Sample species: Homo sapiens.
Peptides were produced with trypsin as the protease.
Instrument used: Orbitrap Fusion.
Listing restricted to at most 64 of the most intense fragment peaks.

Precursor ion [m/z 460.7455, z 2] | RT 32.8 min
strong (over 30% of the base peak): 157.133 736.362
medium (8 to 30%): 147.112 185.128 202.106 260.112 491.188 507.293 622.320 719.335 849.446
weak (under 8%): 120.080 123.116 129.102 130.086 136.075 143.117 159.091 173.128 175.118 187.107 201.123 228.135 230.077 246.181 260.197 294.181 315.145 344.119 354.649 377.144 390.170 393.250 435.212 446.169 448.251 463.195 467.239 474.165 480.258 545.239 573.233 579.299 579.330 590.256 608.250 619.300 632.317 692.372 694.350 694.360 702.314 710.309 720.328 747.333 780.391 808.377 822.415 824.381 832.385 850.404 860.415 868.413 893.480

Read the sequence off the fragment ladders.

The precursor sits at m/z 460.7455 with charge 2+, so the neutral mass is 919.476 Da.

From a start of water plus a proton (19.018), the y ions read from the C-terminal end:
y1 147.112: +128.094 = K
y2 246.181: +99.069 = V
y3 393.250: +147.069 = F
y4 507.293: +114.043 = N
y5 622.320: +115.027 = D
y6 736.362: +114.042 = N
y7 849.446: +113.084 = L/I
Beyond the last y ion, up to the whole peptide (MH+): 71.04 = A

Calculated mass 919.476 Da; matched peptide ALNDNFVK. The masses do not tell L from I, so that choice is not read from the ladders.

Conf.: 0.99
Peak annotations: 120.08 F immonium, 129.10 y1-H2O, 130.09 y1-NH3, 147.11 y1, 157.13 a2, 185.13 b2, 228.14 internal-LN, 230.08 internal-ND, 246.18 y2, 344.12 internal-NDN, 377.14 internal-DNF, 393.25 y3, 491.19 internal-NDNF, 507.29 y4, 622.32 y5, 719.34 y6-NH3, 736.36 y6, 849.45 y7